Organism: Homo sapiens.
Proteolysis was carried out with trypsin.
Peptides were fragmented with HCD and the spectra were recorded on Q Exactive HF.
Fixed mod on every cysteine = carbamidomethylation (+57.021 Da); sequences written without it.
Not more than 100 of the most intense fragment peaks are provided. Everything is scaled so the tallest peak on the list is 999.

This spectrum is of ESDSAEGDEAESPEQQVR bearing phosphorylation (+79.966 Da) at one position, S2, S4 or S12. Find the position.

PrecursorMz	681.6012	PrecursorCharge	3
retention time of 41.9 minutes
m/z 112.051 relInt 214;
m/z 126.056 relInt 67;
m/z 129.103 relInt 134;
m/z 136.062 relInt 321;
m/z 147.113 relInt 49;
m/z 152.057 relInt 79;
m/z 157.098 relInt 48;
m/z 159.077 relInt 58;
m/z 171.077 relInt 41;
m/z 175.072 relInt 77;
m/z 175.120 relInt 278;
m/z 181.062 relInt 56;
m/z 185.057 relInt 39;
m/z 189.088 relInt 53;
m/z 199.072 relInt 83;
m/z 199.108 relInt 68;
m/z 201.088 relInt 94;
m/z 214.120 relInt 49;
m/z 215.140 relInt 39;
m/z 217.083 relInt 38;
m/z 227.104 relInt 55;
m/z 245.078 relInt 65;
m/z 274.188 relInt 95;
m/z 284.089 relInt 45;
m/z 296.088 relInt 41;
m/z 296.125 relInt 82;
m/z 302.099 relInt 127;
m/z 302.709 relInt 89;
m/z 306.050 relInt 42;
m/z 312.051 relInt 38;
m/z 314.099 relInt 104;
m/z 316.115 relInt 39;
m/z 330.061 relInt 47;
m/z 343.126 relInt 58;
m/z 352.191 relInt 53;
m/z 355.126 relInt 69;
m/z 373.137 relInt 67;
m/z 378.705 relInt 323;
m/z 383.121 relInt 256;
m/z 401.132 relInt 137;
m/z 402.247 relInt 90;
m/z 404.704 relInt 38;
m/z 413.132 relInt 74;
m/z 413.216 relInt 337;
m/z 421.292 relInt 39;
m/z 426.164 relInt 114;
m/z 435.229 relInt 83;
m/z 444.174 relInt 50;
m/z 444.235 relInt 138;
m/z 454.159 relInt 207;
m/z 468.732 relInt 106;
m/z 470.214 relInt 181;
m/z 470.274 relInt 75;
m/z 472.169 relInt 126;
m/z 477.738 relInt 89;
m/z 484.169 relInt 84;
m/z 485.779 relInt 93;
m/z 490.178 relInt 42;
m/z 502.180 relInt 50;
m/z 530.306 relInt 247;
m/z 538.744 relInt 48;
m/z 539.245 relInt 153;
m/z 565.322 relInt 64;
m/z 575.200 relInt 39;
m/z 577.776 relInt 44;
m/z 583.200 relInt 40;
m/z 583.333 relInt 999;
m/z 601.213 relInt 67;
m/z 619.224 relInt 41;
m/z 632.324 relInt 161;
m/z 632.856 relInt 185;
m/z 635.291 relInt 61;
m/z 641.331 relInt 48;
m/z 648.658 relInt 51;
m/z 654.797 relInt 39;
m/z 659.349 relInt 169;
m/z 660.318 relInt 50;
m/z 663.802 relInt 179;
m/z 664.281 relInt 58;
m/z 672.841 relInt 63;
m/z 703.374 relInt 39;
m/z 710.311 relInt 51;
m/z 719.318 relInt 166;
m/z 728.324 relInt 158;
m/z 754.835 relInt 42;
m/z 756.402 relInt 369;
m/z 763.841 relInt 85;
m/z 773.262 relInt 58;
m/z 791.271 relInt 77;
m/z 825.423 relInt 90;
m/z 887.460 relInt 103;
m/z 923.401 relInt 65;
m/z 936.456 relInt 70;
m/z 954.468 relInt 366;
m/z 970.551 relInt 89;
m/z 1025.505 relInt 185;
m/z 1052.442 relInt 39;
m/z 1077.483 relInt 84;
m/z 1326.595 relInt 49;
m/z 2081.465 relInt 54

The ions b5+ at 490.178, b8+ at 791.271 and y7+ at 923.401 fit S12 and not S4. What is seen for b5+ at 490.178, b8+ at 791.271 and y7+ at 923.401 fits S12 and does not fit S2. The peptide is ESDSAEGDEAES(ph)PEQQVR, with the modification on S12.

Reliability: 0.99
Matched peaks: 175.12 is y1+ | 274.19 is y2+ | 402.25 is y3+ | 530.31 is y4+ | 659.35 is y5+ | 756.40 is y6+ | 378.71 is y6++ | 923.40 is y7+ | 1052.44 is y8+ | 217.08 is b2+ | 490.18 is b5+ | 619.22 is b6+ | 791.27 is b8+ | 825.42 is y7-H3PO4+ | 413.22 is y7-H3PO4++ | 954.47 is y8-H3PO4+ | 477.74 is y8-H3PO4++ | 1025.51 is y9-H3PO4+ | 577.78 is y10-H3PO4++ | 635.29 is y11-H3PO4++ | 1326.60 is y12-H3PO4+ | 663.80 is y12-H3PO4++ | 728.32 is y13-H3PO4++ | 763.84 is y14-H3PO4++ | 199.07 is b2-H2O+ | 314.10 is b3-H2O+ | 401.13 is b4-H2O+ | 472.17 is b5-H2O+ | 601.21 is b6-H2O+ | 773.26 is b8-H2O+ | 189.09 is a2+ | 284.09 is int EGD-H2O | 302.10 is int EGD | 316.12 is int DEA | 373.14 is int AEGD